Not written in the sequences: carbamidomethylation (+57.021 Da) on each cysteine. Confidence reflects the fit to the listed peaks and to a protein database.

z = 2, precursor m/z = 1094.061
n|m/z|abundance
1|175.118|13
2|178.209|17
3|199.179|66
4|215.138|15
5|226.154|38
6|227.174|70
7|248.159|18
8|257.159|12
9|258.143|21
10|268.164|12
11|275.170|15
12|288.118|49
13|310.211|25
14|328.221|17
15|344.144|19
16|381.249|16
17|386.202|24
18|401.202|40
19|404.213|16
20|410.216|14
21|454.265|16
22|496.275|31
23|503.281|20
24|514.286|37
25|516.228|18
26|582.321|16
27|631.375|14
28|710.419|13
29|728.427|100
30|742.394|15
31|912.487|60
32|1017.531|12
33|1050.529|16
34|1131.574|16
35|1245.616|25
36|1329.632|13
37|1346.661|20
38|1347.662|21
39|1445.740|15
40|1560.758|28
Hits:
* LLTADIDVTNNSW[Oxidation]PKVEQK | 75%
Peak annotations:
199.179 a2
215.138 internal LT
226.154 internal PK
227.174 b2
257.159 y2-H2O
258.143 y2-NH3
275.170 y2
288.118 internal TAD
310.211 b3-H2O
328.221 b3
344.144 internal DID
381.249 b4-H2O
386.202 y3-H2O
401.202 internal LTAD
404.213 y3
454.265 internal PKVE
496.275 b5-H2O
503.281 y4
514.286 b5
582.321 internal PKVEQ
631.375 y5
710.419 y6-H2O
728.427 y6
742.394 b7
912.487 y7-H2O
1017.531 y8
1131.574 y9
1245.616 y10
1329.632 y11-NH3
1346.661 y11
1347.662 y11 13C
1445.740 y12
1560.758 y13

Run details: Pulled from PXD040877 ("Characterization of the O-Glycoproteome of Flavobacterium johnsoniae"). The sample was prepared from Flavobacterium johnsoniae UW101. Sample conditions: strain: UW101; material: soluble fraction; extract: SDS-PAGE gel bands, trypsin digest. Enzymatic digestion was performed using trypsin. Mass spectrometer used: Orbitrap Fusion Lumos.